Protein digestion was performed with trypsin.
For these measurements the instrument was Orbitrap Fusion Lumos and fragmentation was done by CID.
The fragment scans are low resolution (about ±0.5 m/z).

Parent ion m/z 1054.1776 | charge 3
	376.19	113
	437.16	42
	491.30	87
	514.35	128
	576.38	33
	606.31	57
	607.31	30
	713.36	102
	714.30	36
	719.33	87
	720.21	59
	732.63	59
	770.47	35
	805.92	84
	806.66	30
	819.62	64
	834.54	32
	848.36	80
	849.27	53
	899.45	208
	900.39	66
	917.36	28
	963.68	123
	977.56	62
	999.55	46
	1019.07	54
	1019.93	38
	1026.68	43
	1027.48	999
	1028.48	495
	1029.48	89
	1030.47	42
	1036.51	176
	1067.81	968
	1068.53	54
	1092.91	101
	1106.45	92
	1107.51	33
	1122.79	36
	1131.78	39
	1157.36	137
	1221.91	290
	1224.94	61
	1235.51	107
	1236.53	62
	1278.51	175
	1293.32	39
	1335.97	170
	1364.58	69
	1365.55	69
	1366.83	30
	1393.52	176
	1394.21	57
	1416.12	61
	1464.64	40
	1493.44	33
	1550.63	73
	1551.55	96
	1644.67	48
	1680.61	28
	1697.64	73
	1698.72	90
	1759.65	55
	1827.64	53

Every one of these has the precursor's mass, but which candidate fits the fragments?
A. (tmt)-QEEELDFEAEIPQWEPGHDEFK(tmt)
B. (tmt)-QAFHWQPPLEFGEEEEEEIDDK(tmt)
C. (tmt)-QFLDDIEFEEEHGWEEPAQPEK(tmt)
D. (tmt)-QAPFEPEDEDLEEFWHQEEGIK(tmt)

(tmt)-QAFHWQPPLEFGEEEEEEIDDK(tmt), labeled B.

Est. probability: 0.99
Fragment matches: 376.19 is y(1) | 491.30 is y(2) | 606.31 is y(3) | 719.33 is y(4) | 848.36 is y(5) | 977.56 is y(6) | 1106.45 is y(7) | 1235.51 is y(8) | 1364.58 is y(9) | 1550.63 is y(11) | 1697.64 is y(12) | 1067.81 is y(16)++ | 1293.32 is y(19)++ | 1366.83 is y(20)++ | 576.38 is b(3) | 713.36 is b(4) | 899.45 is b(5) | 1027.48 is b(6) | 514.35 is b(6)++ | 805.92 is b(11)++ | 834.54 is b(12)++ | 963.68 is b(14)++ | 1092.91 is b(16)++ | 1157.36 is b(17)++ | 1221.91 is b(18)++ | 1278.51 is b(19)++ | 1335.97 is b(20)++ | 999.55 is a(6) | 607.31 is y(3) iso1 | 714.30 is b(4) iso1 | 900.39 is b(5) iso1 | 1028.48 is b(6) iso1 | 1236.53 is y(8) iso1 | 1365.55 is y(9) iso1 | 1698.72 is y(12) iso1